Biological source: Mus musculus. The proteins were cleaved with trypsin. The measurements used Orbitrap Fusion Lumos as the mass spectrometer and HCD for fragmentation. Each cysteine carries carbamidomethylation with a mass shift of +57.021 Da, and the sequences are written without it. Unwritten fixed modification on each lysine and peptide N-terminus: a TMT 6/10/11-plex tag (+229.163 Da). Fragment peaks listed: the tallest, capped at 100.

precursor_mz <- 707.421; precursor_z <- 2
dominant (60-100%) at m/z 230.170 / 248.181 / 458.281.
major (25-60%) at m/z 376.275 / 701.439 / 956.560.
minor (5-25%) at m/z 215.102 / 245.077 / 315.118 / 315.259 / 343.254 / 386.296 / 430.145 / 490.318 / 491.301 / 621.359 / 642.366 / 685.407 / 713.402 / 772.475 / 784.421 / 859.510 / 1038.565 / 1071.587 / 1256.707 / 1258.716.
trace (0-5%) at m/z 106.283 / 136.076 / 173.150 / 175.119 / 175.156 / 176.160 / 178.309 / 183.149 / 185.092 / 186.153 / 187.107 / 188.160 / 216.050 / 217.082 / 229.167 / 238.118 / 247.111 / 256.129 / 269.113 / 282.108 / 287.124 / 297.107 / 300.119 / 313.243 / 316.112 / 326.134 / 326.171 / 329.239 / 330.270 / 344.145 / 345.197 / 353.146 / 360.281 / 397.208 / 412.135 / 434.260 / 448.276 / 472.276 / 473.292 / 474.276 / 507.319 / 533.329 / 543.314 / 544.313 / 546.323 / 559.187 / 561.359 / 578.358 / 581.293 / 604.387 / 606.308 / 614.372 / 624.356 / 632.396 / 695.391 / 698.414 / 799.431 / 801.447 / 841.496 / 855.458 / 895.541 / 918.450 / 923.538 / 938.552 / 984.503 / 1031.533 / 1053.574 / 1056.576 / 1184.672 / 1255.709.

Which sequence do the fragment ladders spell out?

Precursor m/z 707.421, charge 2+, neutral mass 1412.827 Da.

y ladder, starting at 19.018 for water plus a proton, read from the C-terminus:
y1 376.275: +357.257 = K(+229.16)
y2 491.301: +115.026 = D
y3 604.387: +113.086 = L/I
y4 701.439: +97.052 = P
y5 772.475: +71.036 = A
y6 859.510: +87.035 = S
y7 956.560: +97.050 = P
y8 1071.587: +115.027 = D
The gap from the last y ion to the whole peptide (MH+) is 342.25, which corresponds to L/I with the terminal +229.16

b-ion ladder, read starting at the N-terminus, from a single proton (1.007):
b1 343.254: +342.247 = L/I with the terminal +229.16
b2 458.281: +115.027 = D
b4 642.366: +184.085 = a gap, perhaps P + S
b5 713.402: +71.036 = A
b7 923.538: +210.136 = a gap, perhaps L/I + P
b8 1038.565: +115.027 = D
How far from the last b ion to MH+ minus water? 357.26 = K(+229.16)

The assignment is IDPSAPLDK, and calculation gives its mass as 1412.828 Da. The ladders do not distinguish L from I.

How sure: very high
Ions assigned:
* 185.09 = int. PS
* 230.17 = tag ion
* 238.12 = int. PSA-18
* 256.13 = int. PSA
* 282.11 = int. DPS-18
* 300.12 = int. DPS
* 315.26 = a1
* 326.17 = int. PLD
* 343.25 = b1
* 376.28 = y1
* 397.21 = int. APLD
* 458.28 = b2
* 473.29 = y2-18
* 474.28 = y2-17
* 491.30 = y2
* 581.29 = int. PSAPLD
* 604.39 = y3
* 614.37 = a4
* 624.36 = b4-18
* 642.37 = b4
* 685.41 = a5
* 695.39 = b5-18
* 698.41 = precursor-18^2+
* 701.44 = y4
* 713.40 = b5
* 772.48 = y5
* 841.50 = y6-18
* 859.51 = y6
* 895.54 = a7
* 923.54 = b7
* 938.55 = y7-18
* 956.56 = y7
* 1038.57 = b8
* 1053.57 = y8-18
* 1071.59 = y8